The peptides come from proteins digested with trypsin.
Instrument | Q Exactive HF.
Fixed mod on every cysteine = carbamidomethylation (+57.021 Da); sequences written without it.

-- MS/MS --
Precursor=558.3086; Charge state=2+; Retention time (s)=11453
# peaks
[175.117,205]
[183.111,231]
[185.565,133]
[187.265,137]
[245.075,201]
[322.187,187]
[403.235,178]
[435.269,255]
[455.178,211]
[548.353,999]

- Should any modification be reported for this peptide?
  Yes, this peptide carries cyclisation to pyroglutamate on the N-terminus.

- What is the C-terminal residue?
  R (arginine).

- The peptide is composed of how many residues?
  Length: 9 residues.

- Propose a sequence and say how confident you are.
  * (-17.03)-QVEDIIIFR [near certain, 99%]

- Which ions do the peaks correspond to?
  175.117,y1
322.187,y2
435.269,y3
548.353,y4
455.178,b4
183.111,a2
245.075,int ED

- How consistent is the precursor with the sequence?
  A theoretical m/z of 558.3084 puts the error at +0.3 ppm.

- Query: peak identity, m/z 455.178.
  Peak at m/z 455.178, assigned b4: the first 4 residues (QVED), charge 1+.

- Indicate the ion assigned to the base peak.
  m/z 548.353 corresponds to y4, i.e. the last 4 residues (IIFR), charge 1+.